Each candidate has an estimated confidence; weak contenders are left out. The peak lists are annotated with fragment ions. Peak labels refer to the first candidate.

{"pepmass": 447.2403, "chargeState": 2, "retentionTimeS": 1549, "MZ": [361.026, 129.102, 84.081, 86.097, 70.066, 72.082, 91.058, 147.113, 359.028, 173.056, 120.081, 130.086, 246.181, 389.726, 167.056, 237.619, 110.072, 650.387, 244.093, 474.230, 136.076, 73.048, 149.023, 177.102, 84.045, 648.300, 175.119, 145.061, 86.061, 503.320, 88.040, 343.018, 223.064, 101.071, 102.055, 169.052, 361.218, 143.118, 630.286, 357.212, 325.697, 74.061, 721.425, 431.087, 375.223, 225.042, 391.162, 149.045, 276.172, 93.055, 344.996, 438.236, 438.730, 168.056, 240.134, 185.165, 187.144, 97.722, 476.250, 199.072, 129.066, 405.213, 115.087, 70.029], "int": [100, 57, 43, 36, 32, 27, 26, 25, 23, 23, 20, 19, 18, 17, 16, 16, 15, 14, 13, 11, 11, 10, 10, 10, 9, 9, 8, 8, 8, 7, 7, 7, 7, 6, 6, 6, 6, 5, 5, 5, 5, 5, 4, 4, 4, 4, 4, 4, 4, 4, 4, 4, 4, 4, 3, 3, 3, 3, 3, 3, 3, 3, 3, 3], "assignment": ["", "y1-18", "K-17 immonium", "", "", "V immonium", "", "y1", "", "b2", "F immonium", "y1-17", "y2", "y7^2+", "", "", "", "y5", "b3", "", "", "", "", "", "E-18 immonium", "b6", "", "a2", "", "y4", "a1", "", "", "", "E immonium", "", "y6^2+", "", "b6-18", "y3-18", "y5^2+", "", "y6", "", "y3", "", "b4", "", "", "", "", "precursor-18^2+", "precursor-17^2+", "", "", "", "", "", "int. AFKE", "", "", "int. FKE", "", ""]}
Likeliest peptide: DGAFKEVK, very strong
Modifications: none | Molecular formula: C40H64N10O13 | Theoretical neutral mass: 892.4654 Da | Matched intensity: 47% | Cleavages seen: 7 of 7 | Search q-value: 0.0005 | Source protein: Peroxiredoxin-2 (PRDX2, P32119) | Position in protein: 22-29 | Protein's organism: Homo sapiens | Precursor neutral mass: 892.466 Da | Order not fixed by the main ion series: none

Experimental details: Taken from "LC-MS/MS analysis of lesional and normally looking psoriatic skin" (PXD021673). Sample source (organism): Homo sapiens. Sample conditions: material: healthy skin; clinical group: healthy volunteer. Cleavage enzyme: trypsin. The instrument in this experiment was Q Exactive; ions were fragmented by HCD.